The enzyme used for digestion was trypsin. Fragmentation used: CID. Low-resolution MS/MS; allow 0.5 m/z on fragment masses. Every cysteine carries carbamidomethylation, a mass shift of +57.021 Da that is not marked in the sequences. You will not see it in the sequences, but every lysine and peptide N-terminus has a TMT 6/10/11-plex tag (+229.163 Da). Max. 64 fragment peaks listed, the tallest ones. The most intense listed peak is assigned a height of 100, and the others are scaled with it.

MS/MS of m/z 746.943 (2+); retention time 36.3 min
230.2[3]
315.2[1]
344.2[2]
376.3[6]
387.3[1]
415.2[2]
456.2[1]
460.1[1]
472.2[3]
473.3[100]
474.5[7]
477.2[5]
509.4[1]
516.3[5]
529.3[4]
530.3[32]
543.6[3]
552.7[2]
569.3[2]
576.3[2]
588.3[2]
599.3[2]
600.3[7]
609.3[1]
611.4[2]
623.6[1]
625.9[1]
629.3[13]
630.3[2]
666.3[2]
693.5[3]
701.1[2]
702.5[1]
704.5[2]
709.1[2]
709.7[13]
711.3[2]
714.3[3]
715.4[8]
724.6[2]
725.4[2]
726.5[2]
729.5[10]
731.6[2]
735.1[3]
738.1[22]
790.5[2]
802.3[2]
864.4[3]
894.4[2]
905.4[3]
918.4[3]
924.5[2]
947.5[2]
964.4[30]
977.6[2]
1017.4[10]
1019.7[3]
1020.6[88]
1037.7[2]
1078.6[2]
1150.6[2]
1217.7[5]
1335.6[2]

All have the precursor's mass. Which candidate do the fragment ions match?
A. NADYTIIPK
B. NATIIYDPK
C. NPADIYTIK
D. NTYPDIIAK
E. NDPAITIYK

(B)

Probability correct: 99%
Identified fragments:
b1: 344.2
y1: 376.3
a2: 387.3
b2: 415.2
y2: 473.3
y2 13C: 474.5
b3: 516.3
y3: 588.3
b4-H2O: 611.4
b4: 629.3
b4 13C: 630.3
p-H2O^2+: 738.1
y5: 864.4
b6: 905.4
b7: 1020.6